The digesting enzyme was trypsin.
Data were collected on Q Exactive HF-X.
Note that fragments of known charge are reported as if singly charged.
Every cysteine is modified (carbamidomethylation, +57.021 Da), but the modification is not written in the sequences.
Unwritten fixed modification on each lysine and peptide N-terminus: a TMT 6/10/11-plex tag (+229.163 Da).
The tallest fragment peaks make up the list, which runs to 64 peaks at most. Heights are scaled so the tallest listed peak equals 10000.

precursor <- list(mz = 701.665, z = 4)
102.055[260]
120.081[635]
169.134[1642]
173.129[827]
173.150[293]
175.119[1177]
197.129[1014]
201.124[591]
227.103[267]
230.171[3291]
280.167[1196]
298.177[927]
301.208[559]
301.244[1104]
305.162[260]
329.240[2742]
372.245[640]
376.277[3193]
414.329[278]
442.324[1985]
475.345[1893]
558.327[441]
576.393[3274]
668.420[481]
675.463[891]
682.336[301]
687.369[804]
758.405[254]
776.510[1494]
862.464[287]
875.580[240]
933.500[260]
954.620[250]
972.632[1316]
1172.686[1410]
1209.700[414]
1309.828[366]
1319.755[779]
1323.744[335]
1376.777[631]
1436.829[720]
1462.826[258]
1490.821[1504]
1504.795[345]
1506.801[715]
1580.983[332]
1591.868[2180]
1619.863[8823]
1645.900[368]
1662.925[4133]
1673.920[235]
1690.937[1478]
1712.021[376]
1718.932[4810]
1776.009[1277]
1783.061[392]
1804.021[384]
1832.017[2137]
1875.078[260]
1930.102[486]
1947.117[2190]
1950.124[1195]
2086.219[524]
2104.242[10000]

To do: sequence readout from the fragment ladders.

The 4+ precursor ion, m/z 701.665, has neutral mass 2802.631 Da.

The y series goes from the C-terminus, and its starting value is water plus a proton (19.018):
y1 376.277: +357.259 = K(+229.16)
y2 475.345: +99.068 = V
y3 576.393: +101.048 = T
y4 675.463: +99.070 = V
y5 776.510: +101.047 = T
y6 875.580: +99.070 = V
y7 972.632: +97.052 = P
What is left from the last y ion to MH+: 1831.01 = a gap (residues unknown)

b fragments, read from the N-terminus, starting with one proton (1.007):
b1 301.208: +300.201 = A with the terminal +229.16
b2 372.245: +71.037 = A
b3 558.327: +186.082 = W
b4 687.369: +129.042 = E
b5 758.405: +71.036 = A
b7 1172.686: +414.281 = a gap, perhaps G + K(+229.16)
b8 1319.755: +147.069 = F
b9 1376.777: +57.022 = G
b10 1490.821: +114.044 = N
b11 1619.863: +129.042 = E
b12 1718.932: +99.069 = V
b13 1832.017: +113.085 = L/I

Result: AAWEA[414.281 Da]FGNEVLPVTVTVK, incomplete where a mass is shown. Each L may be isoleucine.

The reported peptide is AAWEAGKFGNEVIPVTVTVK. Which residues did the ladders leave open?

GK[+229.1629] accounts for the 414.281 gap (calc. 414.279).
Peptide mass: 2802.625 Da (calculated).

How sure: very high, 99%
Fragment assignments: b11 (1619.863); b12 (1718.932); tag ion (230.171); y3 (576.393); y1 (376.277); a11 (1591.868); b13 (1832.017); y2 (475.345); int(PV-CO) (169.134); b10 (1490.821); y5 (776.510); a12 (1690.937); b7 (1172.686); y7 (972.632); int(PVT-H2O) (280.167); int(PV) (197.129); int(PVT) (298.177); y4 (675.463); int(VT-CO) (173.129); b4 (687.369); b8 (1319.755); b2 (372.245); F immonium (120.081); b9 (1376.777); int(VT) (201.124); b1 (301.208); b3 (558.327); a13 (1804.021); E immonium (102.055); a10 (1462.826); b5 (758.405); y7-H2O (954.620); y6 (875.580)